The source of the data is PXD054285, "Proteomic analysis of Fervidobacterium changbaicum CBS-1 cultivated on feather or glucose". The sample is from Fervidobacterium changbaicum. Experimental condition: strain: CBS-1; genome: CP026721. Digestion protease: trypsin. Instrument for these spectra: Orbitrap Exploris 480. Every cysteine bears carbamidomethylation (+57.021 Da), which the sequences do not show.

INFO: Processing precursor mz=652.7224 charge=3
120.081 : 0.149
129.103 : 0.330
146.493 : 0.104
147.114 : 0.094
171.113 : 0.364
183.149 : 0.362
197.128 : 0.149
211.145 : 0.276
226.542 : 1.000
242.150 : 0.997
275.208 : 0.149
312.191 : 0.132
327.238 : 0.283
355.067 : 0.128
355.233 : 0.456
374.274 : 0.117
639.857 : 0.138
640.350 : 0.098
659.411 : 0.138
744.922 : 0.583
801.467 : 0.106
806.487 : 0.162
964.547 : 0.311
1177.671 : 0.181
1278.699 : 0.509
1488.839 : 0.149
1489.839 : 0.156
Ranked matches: {"IGALLPLTGGVSAFGDLVKK": "99%"}
Molecular formula: C91H154N22O25; Calculated monoisotopic mass: 1955.1455 Da; Taxon: Fervidobacterium changbaicum; Order taken from the database: I1-G2, P6-L7, G9-V11, S12-A13, G15-L17
Peak labels:
120.081 : 0.149 = imm. F
129.103 : 0.330 = y1-H2O+
146.493 : 0.104 = ?
147.114 : 0.094 = y1+
171.113 : 0.364 = b2+
183.149 : 0.362 = LP-CO internal
197.128 : 0.149 = ?
211.145 : 0.276 = LP internal
226.542 : 1.000 = ?
242.150 : 0.997 = b3+
275.208 : 0.149 = y2+
312.191 : 0.132 = PLT internal
327.238 : 0.283 = a4+
355.067 : 0.128 = ?
355.233 : 0.456 = b4+
374.274 : 0.117 = y3+
639.857 : 0.138 = y13++
640.350 : 0.098 = ?
659.411 : 0.138 = y6+
744.922 : 0.583 = y15++
801.467 : 0.106 = y16++
806.487 : 0.162 = y7+
964.547 : 0.311 = y9+
1177.671 : 0.181 = y12+
1278.699 : 0.509 = y13+
1488.839 : 0.149 = y15+
1489.839 : 0.156 = y15+ 13C